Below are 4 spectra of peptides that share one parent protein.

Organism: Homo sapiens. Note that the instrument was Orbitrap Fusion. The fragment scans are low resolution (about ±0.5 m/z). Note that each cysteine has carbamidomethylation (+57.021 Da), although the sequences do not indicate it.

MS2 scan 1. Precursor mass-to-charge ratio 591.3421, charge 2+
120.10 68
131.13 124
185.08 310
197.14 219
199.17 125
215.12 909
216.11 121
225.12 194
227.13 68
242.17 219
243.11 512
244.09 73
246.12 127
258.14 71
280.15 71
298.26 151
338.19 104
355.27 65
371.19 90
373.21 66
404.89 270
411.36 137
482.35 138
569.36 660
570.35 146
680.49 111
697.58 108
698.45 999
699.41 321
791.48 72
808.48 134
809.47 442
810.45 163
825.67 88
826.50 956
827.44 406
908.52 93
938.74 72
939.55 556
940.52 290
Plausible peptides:
1. ELLQESALIR[+10.0083]	firm
Fragment assignments: {"185.08": "y1", "215.12": "a2", "225.12": "b2-H2O", "243.11": "b2", "280.15": "y2-H2O", "298.26": "y2", "338.19": "b3-H2O", "404.89": "y7-H2O++", "411.36": "y3", "482.35": "y4", "569.36": "y5", "570.35": "y5 13C", "680.49": "y6-H2O", "698.45": "y6", "699.41": "y6 13C", "808.48": "y7-H2O", "809.47": "y7-NH3", "810.45": "y7-NH3 13C", "826.50": "y7", "827.44": "y7 13C", "939.55": "y8", "940.52": "y8 13C"}

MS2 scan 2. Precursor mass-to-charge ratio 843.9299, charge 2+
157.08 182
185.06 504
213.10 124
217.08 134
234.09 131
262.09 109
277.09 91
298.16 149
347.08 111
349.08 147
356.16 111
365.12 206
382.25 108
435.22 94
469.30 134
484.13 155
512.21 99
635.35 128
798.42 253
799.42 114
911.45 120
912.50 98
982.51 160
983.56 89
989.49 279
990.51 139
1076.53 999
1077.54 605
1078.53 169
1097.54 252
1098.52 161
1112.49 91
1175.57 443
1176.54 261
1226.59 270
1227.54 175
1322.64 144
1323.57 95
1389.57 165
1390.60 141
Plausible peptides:
1. YSNFVSFPLYLNGR[+10.0083]	firm
Fragment assignments: {"185.06": "y1", "347.08": "b3-H2O", "356.16": "y3", "365.12": "b3", "469.30": "y4", "484.13": "a4", "512.21": "b4", "989.49": "y8", "990.51": "y8 13C", "1076.53": "y9", "1077.54": "y9 13C", "1175.57": "y10", "1176.54": "y10 13C", "1322.64": "y11", "1323.57": "y11 13C"}

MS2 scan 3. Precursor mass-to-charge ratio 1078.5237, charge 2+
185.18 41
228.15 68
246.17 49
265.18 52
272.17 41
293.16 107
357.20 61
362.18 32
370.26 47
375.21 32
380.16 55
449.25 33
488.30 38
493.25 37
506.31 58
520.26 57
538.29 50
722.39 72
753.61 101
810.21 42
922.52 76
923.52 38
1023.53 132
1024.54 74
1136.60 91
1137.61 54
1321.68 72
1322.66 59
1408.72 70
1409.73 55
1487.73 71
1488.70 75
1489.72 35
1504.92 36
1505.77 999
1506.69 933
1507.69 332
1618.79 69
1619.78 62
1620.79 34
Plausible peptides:
1. YESSALPSGQLTSLSEYASR[+10.0083]	firm
Fragment assignments: {"185.18": "y1", "265.18": "a2", "272.17": "y2", "293.16": "b2", "362.18": "b3-H2O", "380.16": "b3", "449.25": "b4-H2O", "488.30": "y4-H2O", "506.31": "y4", "520.26": "b5-H2O", "538.29": "b5", "722.39": "y6", "753.61": "y14++", "810.21": "y15++", "922.52": "y8", "923.52": "y8 13C", "1023.53": "y9", "1024.54": "y9 13C", "1136.60": "y10", "1137.61": "y10 13C", "1408.72": "y13", "1409.73": "y13 13C", "1487.73": "y14-H2O", "1488.70": "y14-NH3", "1489.72": "y14-NH3 13C", "1505.77": "y14", "1506.69": "y14 13C", "1618.79": "y15", "1619.78": "y15 13C"}

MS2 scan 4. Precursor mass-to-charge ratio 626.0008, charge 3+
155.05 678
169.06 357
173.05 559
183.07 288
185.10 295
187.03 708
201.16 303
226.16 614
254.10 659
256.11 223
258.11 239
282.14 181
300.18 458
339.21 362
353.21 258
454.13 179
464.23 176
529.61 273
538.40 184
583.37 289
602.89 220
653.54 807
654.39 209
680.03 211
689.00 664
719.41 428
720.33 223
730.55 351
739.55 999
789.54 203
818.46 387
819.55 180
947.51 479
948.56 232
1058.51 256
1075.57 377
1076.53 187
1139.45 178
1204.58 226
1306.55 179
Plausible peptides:
1. EGIVTATEQEVK[+8.0142]EDIAK[+8.0142]	firm
Fragment assignments: {"155.05": "y1", "169.06": "b2-H2O", "187.03": "b2", "226.16": "y2", "282.14": "b3-H2O", "300.18": "b3", "339.21": "y3", "454.13": "y4", "529.61": "b10++ or y9-H2O++", "538.40": "y9++", "583.37": "y5", "602.89": "y10++", "653.54": "y11++", "680.03": "y12-H2O++", "689.00": "y12++", "719.41": "y6", "720.33": "y6 13C", "730.55": "y13-H2O++", "739.55": "y13++", "818.46": "y7", "819.55": "y7 13C", "947.51": "y8", "948.56": "y8 13C", "1058.51": "b10", "1075.57": "y9", "1076.53": "y9 13C", "1139.45": "b11-H2O", "1204.58": "y10"}

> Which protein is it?
Heat shock protein 75 kDa, mitochondrial (TRAP1, Q12931).

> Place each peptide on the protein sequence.
YSNFVSFPLYLNGR (277-290), ELLQESALIR (403-412), EGIVTATEQEVKEDIAK (450-466), YESSALPSGQLTSLSEYASR (470-489).

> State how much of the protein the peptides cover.
They cover 9% of the protein, 61 of its 704 residues.